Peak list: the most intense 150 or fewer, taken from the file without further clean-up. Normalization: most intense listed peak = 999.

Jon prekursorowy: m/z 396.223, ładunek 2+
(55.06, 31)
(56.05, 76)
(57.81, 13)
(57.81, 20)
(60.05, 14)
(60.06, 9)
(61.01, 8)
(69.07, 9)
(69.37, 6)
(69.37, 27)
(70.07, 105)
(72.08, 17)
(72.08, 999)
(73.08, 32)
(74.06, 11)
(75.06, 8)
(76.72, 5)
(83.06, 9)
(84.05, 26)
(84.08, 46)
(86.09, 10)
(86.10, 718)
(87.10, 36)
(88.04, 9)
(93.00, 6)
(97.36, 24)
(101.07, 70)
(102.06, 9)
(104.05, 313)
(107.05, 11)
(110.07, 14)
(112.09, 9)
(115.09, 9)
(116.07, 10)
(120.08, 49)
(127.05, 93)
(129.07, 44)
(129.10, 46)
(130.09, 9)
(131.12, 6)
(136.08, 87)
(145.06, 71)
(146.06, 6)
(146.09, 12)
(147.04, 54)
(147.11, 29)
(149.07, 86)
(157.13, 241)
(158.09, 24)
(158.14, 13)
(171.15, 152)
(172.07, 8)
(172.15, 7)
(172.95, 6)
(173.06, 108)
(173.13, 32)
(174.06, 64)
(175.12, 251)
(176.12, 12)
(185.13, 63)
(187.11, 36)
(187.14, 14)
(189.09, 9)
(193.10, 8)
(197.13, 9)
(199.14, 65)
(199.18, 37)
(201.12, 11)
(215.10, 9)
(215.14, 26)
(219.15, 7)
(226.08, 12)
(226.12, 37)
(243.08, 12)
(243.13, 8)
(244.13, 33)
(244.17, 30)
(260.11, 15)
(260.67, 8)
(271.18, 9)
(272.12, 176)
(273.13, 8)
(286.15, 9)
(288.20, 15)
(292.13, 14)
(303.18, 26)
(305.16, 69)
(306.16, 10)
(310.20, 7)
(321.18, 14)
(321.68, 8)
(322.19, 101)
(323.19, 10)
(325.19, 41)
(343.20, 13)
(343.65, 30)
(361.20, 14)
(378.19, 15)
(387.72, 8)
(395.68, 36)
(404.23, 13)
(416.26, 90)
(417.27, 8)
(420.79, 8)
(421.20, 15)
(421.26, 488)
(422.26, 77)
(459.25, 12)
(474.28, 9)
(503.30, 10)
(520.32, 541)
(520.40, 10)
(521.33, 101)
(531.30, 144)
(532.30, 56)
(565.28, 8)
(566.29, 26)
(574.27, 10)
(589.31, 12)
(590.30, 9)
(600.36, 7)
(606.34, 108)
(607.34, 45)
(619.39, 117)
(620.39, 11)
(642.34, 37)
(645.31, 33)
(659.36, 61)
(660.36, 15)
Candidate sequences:
  GDVVVFR, 99%
Monoisotopic mass: 790.4337 Da
Bond coverage: 5 of 6
Organism: Paracoccus denitrificans
Precursor neutral mass: 790.431 Da
Fragment ions:
72.08 → imm(V)
73.08 → imm(V) M+1
88.04 → imm(D)
112.09 → imm(R-NH3)
120.08 → imm(F)
145.06 → a2
158.09 → y1-NH3
171.15 → internal-VV-CO
172.15 → internal-VV-CO M+1
173.06 → b2
175.12 → y1
176.12 → y1 M+1
187.11 → internal-DV-CO
199.14 → internal-VV
215.10 → internal-DV
244.13 → a3
260.67 → y4^2
272.12 → b3
273.13 → b3 M+1
305.16 → y2-NH3
306.16 → y2-NH3 M+1
310.20 → y5^2
322.19 → y2
323.19 → y2 M+1
404.23 → y3-NH3
421.26 → y3
422.26 → y3 M+1
503.30 → y4-NH3
520.32 → y4
521.33 → y4 M+1
619.39 → y5
620.39 → y5 M+1

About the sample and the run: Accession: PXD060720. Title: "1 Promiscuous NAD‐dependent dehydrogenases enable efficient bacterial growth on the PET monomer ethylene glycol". Taxonomy: Paracoccus denitrificans SD1. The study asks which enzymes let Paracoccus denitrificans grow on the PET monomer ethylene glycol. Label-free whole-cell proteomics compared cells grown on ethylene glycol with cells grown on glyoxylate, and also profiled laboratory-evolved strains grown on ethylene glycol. Conditions of this sample: material: cells. Digestion protease: trypsin. The instrument was Orbitrap Exploris 480, and the fragmentation method was HCD.